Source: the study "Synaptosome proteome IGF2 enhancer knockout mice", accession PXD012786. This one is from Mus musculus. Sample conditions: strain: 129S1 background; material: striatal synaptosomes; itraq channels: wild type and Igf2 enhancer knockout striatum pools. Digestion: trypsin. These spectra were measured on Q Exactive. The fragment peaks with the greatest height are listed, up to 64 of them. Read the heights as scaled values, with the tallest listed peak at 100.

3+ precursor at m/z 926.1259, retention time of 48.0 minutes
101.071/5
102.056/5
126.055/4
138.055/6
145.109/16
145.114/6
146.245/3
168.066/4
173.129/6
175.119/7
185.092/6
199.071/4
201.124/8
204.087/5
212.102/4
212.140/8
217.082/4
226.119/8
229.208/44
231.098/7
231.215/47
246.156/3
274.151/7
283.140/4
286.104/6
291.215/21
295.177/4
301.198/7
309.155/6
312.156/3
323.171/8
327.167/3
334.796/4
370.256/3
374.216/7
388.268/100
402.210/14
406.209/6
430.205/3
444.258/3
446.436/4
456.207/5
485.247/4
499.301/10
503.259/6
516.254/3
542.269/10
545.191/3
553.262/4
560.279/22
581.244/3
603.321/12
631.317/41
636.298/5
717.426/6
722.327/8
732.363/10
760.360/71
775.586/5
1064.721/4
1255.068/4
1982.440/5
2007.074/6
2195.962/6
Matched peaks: {"imm(Q)": 101.071, "imm(E)": 102.056, "cleaved tag": 145.109, "SL-CO internal": 173.129, "SE-H2O internal": 199.071, "SL internal": 201.124, "SE internal": 217.082, "PQ internal": 226.119, "TE internal": 231.098, "a1": 246.156, "b1": 274.151, "y1": 291.215, "PQT-H2O internal": 309.155, "PPQ internal": 323.171, "PQT internal": 327.167, "y2-H2O": 370.256, "a3": 374.216, "y2": 388.268, "b3": 402.210, "PQTE internal": 456.207, "b4-H2O": 485.247, "y3-H2O": 499.301, "b4": 503.259, "b5-H2O": 542.269, "PPQTE internal": 553.262, "b5": 560.279, "a6": 603.321, "b6": 631.317, "y5": 717.426, "a7": 732.363, "b7": 760.360}
Suggested sequence: [iTRAQ4plex]-EGATGAEPPQTETTSESLELSEPK[iTRAQ4plex]
Chance of being right: 90%
Modifications: an iTRAQ 4-plex tag on the N-terminus and an iTRAQ 4-plex tag on K24
Error: +0.6 ppm
Protein's organism: Mus musculus
Order not shown by the fragments: G2-A3, P8-E19, L20-E22